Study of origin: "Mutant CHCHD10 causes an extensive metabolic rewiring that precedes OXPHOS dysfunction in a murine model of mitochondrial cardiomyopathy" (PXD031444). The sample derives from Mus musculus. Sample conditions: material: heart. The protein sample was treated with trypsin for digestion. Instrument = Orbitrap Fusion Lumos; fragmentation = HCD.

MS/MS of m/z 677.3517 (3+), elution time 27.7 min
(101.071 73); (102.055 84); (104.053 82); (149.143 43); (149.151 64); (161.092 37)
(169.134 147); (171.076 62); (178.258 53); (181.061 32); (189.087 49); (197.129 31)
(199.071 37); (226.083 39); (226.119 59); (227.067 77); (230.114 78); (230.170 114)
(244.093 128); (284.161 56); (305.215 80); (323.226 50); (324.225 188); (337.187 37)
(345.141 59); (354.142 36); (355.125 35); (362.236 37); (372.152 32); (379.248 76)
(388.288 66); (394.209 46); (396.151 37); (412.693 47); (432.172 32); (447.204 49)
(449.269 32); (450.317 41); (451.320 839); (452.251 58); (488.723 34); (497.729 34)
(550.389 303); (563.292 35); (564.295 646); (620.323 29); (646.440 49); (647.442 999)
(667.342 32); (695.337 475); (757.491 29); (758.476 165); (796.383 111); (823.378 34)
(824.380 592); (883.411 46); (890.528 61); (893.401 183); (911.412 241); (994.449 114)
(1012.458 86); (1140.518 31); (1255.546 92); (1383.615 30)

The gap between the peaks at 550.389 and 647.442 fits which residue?
A residue mass of 97.053, that of proline (P), matches the observed gap of 97.053.

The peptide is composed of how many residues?
13 residues long.

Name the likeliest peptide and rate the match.
[TMTpro]-GSDMESTQDQPVK[TMTpro]
Probability: 99%
Not ruled out: none found

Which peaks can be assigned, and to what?
mz,ion
101.071,imm. Q
102.055,imm. E
104.053,imm. M
161.092,internal ST-CO
169.134,internal PV-CO
171.076,internal ST-H2O
189.087,internal ST
197.129,internal PV
226.119,internal QP
230.114,internal TQ
244.093,internal QD
305.215,intact tag
324.225,y3++
345.141,internal TQD
362.236,b1
372.152,internal QDQ
432.172,internal STQD
449.269,b2
451.320,y1
550.389,y2
564.295,b3
647.442,y3
667.342,a4
695.337,b4
757.491,y4-H2O
758.476,y4-NH3
796.383,a5
824.380,b5
883.411,a6
890.528,y5
893.401,b6-H2O
911.412,b6
994.449,b7-H2O
1012.458,b7
1140.518,b8
1255.546,b9
1383.615,b10

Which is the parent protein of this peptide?
Glycylpeptide N-tetradecanoyltransferase 1 (Nmt1, O70310), residues 68 to 80.

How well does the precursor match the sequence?
The calculated m/z equals 677.3500; accordingly, the error equals +2.4 ppm.

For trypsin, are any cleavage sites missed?
The peptide contains none.

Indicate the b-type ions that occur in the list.
b1, b2, b3, b4, b5, b6, b7, b8, b9 and b10.